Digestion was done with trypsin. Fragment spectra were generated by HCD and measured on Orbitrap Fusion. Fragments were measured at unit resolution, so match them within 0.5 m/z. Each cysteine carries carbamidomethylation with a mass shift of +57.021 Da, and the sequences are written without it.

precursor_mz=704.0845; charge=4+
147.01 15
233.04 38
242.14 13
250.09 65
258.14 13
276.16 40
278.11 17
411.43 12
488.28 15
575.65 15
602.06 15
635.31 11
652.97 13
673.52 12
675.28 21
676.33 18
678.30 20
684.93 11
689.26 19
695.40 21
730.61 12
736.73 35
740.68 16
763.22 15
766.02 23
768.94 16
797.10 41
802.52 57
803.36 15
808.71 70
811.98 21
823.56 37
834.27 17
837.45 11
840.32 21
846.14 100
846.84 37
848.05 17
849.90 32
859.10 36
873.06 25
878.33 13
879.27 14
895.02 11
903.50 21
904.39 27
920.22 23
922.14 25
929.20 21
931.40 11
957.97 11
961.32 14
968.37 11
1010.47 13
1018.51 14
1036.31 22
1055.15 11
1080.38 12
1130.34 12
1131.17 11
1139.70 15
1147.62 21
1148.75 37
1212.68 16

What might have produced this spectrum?
1. NYLQSHDISFEDRHIVEQNPDEK (99%)

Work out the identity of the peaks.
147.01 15 y1
233.04 38 unassigned
242.14 13 unassigned
250.09 65 a2
258.14 13 y2-H2O
276.16 40 y2
278.11 17 b2
411.43 12 unassigned
488.28 15 y4
575.65 15 unassigned
602.06 15 unassigned
635.31 11 unassigned
652.97 13 unassigned
673.52 12 unassigned
675.28 21 unassigned
676.33 18 unassigned
678.30 20 unassigned
684.93 11 unassigned
689.26 19 unassigned
695.40 21 unassigned
730.61 12 unassigned
736.73 35 y18^3
740.68 16 y12^2
763.22 15 unassigned
766.02 23 y19^3
768.94 16 unassigned
797.10 41 unassigned
802.52 57 unassigned
803.36 15 unassigned
808.71 70 y20^3 or b20^3
811.98 21 unassigned
823.56 37 unassigned
834.27 17 unassigned
837.45 11 unassigned
840.32 21 b7-H2O or y21-H2O^3
846.14 100 y21^3
846.84 37 b21^3
848.05 17 unassigned
849.90 32 unassigned
859.10 36 y7
873.06 25 unassigned
878.33 13 y14^2
879.27 14 unassigned
895.02 11 unassigned
903.50 21 unassigned
904.39 27 unassigned
920.22 23 unassigned
922.14 25 y15^2
929.20 21 unassigned
931.40 11 unassigned
957.97 11 unassigned
961.32 14 unassigned
968.37 11 unassigned
1010.47 13 unassigned
1018.51 14 unassigned
1036.31 22 y17^2
1055.15 11 unassigned
1080.38 12 unassigned
1130.34 12 unassigned
1131.17 11 unassigned
1139.70 15 unassigned
1147.62 21 unassigned
1148.75 37 unassigned
1212.68 16 unassigned

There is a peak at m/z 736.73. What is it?
m/z 736.73 is labelled y18^3, which refers to the last 18 residues (HDISFEDRHIVEQNPDEK), charge 3+.

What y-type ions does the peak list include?
y1, y2, y4, y7, y12, y14, y15, y17, y18, y19 and y21.